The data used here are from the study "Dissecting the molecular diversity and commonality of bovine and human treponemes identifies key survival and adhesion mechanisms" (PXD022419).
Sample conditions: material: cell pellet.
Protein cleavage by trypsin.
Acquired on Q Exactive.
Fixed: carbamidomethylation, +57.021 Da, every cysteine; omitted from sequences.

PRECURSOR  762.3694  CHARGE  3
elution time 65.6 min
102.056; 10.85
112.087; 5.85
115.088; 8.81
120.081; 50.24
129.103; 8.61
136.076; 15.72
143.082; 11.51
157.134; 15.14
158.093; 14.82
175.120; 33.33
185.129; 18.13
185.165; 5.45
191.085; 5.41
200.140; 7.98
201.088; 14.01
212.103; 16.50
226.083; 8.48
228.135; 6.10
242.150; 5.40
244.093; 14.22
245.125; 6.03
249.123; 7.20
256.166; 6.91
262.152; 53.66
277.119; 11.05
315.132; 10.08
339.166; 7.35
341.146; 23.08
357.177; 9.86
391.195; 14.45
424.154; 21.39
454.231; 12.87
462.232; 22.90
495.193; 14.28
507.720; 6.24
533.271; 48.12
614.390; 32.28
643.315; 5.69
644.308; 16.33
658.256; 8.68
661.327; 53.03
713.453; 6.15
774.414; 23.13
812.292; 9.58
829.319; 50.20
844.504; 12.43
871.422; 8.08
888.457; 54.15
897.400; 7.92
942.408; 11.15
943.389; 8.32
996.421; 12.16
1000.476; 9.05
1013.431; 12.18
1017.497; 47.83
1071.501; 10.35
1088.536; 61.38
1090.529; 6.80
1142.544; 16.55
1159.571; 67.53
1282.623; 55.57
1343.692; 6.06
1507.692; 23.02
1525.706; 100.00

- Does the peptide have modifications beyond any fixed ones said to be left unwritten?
  Yes. Modification(s): oxidation on M3.

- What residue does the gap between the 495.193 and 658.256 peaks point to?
  A residue mass of 163.063, that of tyrosine (Y), matches the observed gap of 163.063.

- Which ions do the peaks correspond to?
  [(175.120, "y1 +R"), (262.152, "y2 +S"), (391.195, "y3 +E"), (462.232, "y4 +A"), (533.271, "y5 +A"), (661.327, "y6 +Q"), (774.414, "y7 +L"), (888.457, "y8 +N"), (1017.497, "y9 +E"), (1088.536, "y10 +A"), (1159.571, "y11 +A"), (1343.692, "y13 +AI"), (277.119, "b2 +FE"), (424.154, "b3 +M(ox)"), (495.193, "b4 +A"), (658.256, "b5 +Y"), (829.319, "b7 +NG"), (942.408, "b8 +I"), (158.093, "y1-NH3"), (245.125, "y2-NH3"), (643.315, "y6-H2O"), (644.308, "y6-NH3"), (871.422, "y8-NH3"), (1000.476, "y9-NH3"), (1071.501, "y10-NH3"), (1142.544, "y11-NH3"), (812.292, "b7-NH3"), (996.421, "b9-NH3"), (249.123, "a2"), (115.088, "internal-AA-CO"), (143.082, "internal-AA"), (157.134, "internal-IA-CO"), (185.129, "internal-IA"), (200.140, "internal-NL-CO"), (201.088, "internal-AE"), (226.083, "internal-EN-H2O"), (228.135, "internal-NL"), (242.150, "internal-LQ"), (244.093, "internal-EN"), (256.166, "internal-AIA"), (315.132, "internal-AEN"), (339.166, "internal-ENL-H2O"), (357.177, "internal-ENL"), (102.056, "imm. E"), (112.087, "imm. R-NH3"), (120.081, "imm. F"), (136.076, "imm. Y")]

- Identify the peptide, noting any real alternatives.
  FEM(ox)AYNGIAIAAENLQAAESR, 99%

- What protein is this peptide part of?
  Flagellin (flaB, A0A0B7GXE1, Treponema phagedenis), residues 223 to 243.